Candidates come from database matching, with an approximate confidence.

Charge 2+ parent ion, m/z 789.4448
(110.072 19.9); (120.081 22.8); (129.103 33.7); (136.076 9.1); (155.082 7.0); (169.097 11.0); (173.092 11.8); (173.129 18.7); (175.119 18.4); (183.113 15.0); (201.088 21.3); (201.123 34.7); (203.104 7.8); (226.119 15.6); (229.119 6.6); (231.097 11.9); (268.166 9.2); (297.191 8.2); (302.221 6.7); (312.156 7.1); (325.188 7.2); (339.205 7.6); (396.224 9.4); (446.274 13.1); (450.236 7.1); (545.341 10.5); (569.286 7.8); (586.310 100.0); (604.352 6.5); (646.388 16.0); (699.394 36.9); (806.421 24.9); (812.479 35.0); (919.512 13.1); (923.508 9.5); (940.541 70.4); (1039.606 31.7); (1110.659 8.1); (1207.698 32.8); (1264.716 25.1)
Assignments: 586.310 [y4], 940.541 [y7], 699.394 [y5], 812.479 [y6], 1207.698 [y10], 1039.606 [y8], 1264.716 [y11], 201.088 [b2], 175.119 [y1], 226.119 [int. GPA], 173.092 [a2], 169.097 [int. PA], 923.508 [y7-NH3], 396.224 [int. PAVQ], 268.166 [int. LGP], 569.286 [y4-NH3], 339.205 [int. LGPA], 325.188 [int. GPAV], 450.236 [b5-H2O], 155.082 [int. GP], 604.352 [y10++]
Likeliest peptide: AELGPAVQLLPWQR
Est. probability: 99%
Runners-up: none
Modifications: none
Protein: Complement factor D (CFD, A0A452QMJ5)
Location: 125-138
Precursor neutral mass: 1576.875 Da
Stretches of unproven order: A1-E2, P5-A6, P11-Q13

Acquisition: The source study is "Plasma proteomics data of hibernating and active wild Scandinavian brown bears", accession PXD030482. Biological source: Ursus arctos arctos. Sample details: material: blood plasma (EDTA); extract: 50K MWCO filter permeate. Proteins were cut into peptides with trypsin. Data were collected with HCD fragmentation on Q Exactive HF.